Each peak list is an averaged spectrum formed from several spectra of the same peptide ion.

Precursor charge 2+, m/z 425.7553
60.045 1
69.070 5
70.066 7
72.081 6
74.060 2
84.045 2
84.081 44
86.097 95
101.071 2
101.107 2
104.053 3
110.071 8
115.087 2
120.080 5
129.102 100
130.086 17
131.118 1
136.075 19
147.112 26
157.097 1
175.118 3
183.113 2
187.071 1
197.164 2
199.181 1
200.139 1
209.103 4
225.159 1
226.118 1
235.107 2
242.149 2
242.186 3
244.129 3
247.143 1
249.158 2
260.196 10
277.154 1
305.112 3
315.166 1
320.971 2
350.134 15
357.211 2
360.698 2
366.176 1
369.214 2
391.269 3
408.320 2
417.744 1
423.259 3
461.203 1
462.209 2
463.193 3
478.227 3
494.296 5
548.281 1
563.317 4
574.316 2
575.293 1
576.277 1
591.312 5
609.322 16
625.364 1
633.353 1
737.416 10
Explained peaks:
| m/z | ion |
|---|---|
| 84.081 | imm. K-NH3 |
| 86.097 | imm. L/I |
| 101.107 | imm. K |
| 129.102 | y1-H2O |
| 130.086 | y1-NH3 |
| 136.075 | imm. Y |
| 147.112 | y1 |
| 187.071 | int DA |
| 225.159 | b2-NH3 |
| 235.107 | int AY |
| 242.186 | b2 |
| 244.129 | int KD |
| 249.158 | int YI-CO |
| 260.196 | y2 |
| 277.154 | int YI |
| 315.166 | int KDA |
| 350.134 | int DAY |
| 357.211 | b3 |
| 360.698 | y6-NH3 2+ |
| 369.214 | y6 2+ |
| 423.259 | y3 |
| 478.227 | int KDAY |
| 494.296 | y4 |
| 563.317 | a5 |
| 591.312 | b5 |
| 609.322 | y5 |
| 737.416 | y6 |
Suggested sequence: IKDAYIK - 99%
Modifications: none
Molecular formula: C40H67N9O11
Monoisotopic mass: 849.4960 Da
Matched intensity: 81%
Cleavages seen: 6 of 6
From protein: Complement component C9 (C9, P06683)
Residues: 487-493

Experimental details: The analysed material came from Mus musculus. The fragments were produced by HCD.